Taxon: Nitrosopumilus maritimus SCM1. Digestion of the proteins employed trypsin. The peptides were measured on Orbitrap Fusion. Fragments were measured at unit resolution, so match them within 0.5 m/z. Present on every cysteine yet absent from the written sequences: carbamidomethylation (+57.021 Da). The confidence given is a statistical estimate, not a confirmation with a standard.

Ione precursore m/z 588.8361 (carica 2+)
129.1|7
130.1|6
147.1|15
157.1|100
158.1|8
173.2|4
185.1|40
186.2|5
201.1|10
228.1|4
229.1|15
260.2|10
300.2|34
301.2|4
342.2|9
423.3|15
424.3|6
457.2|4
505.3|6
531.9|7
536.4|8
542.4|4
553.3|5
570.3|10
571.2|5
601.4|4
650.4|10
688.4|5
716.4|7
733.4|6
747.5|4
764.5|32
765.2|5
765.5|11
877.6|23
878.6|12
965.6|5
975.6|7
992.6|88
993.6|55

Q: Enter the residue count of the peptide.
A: A total of 10 residues.

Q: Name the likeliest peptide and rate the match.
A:
- ALDLNNLYIK, 99%

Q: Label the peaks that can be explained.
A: 129.1: y1-H2O, 147.1: y1, 157.1: a2, 185.1: b2, 260.2: y2, 300.2: b3, 423.3: y3, 424.3: y3 isotope, 536.4: y4, 553.3: y9++, 650.4: y5, 747.5: y6-NH3, 764.5: y6, 877.6: y7, 878.6: y7 isotope, 975.6: y8-NH3, 992.6: y8, 993.6: y8 isotope

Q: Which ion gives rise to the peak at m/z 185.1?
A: That peak, m/z 185.1, is b2: the first 2 residues (AL), charge 1+.

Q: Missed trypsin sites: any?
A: No missed sites.

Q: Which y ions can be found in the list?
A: y1, y2, y3, y4, y5, y6, y7, y8 and y9.